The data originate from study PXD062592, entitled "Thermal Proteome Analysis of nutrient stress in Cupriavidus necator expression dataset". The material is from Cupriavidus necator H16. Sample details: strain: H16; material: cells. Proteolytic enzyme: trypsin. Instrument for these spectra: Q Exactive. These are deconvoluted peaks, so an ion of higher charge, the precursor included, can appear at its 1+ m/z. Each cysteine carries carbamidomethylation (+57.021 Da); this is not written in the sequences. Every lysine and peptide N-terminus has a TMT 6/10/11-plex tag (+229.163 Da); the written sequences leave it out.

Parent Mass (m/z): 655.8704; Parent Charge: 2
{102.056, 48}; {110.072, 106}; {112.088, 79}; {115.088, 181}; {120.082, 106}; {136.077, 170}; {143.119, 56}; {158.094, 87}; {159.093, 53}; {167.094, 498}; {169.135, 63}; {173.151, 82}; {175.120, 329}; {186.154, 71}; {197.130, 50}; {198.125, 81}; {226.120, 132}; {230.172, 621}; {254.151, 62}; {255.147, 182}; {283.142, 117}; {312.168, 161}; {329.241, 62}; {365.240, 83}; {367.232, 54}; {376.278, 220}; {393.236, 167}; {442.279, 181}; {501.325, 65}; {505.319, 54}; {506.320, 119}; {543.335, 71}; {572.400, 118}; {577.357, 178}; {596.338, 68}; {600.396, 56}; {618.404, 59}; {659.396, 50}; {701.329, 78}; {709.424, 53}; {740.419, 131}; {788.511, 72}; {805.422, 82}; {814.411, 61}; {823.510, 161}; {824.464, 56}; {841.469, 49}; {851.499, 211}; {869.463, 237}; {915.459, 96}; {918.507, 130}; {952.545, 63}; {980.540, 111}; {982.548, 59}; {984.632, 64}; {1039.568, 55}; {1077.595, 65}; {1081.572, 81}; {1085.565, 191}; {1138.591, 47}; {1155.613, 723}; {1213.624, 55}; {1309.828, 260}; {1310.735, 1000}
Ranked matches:
* YLAYELGPR, 99%
Chemical formula: C59[13C]4H96N13[15N]O16
Theoretical neutral mass: 1309.7233 Da
Matched intensity: 45%
Bonds covered: 8 of 8
Organism: Cupriavidus necator
Ion assignments:
{102.056, 48} imm(E); {110.072, 106} ?; {112.088, 79} imm(R-17); {115.088, 181} ?; {120.082, 106} ?; {136.077, 170} imm(Y); {143.119, 56} ?; {158.094, 87} y1-17; {159.093, 53} ?; {167.094, 498} ?; {169.135, 63} ?; {173.151, 82} ?; {175.120, 329} y1; {186.154, 71} ?; {197.130, 50} ?; {198.125, 81} ?; {226.120, 132} ?; {230.172, 621} intact tag; {254.151, 62} ?; {255.147, 182} y2-17; {283.142, 117} ?; {312.168, 161} y3-17; {329.241, 62} ?; {365.240, 83} a1; {367.232, 54} ?; {376.278, 220} ?; {393.236, 167} b1; {442.279, 181} y4; {501.325, 65} ?; {505.319, 54} ?; {506.320, 119} b2; {543.335, 71} ?; {572.400, 118} ?; {577.357, 178} b3; {596.338, 68} ?; {600.396, 56} ?; {618.404, 59} ?; {659.396, 50} ?; {701.329, 78} ?; {709.424, 53} ?; {740.419, 131} b4; {788.511, 72} ?; {805.422, 82} y7; {814.411, 61} ?; {823.510, 161} ?; {824.464, 56} ?; {841.469, 49} a5; {851.499, 211} ?; {869.463, 237} b5; {915.459, 96} ?; {918.507, 130} y8; {952.545, 63} ?; {980.540, 111} ?; {982.548, 59} b6; {984.632, 64} ?; {1039.568, 55} b7; {1077.595, 65} ?; {1081.572, 81} ?; {1085.565, 191} ?; {1138.591, 47} ?; {1155.613, 723} ?; {1213.624, 55} ?; {1309.828, 260} ?; {1310.735, 1000} precursor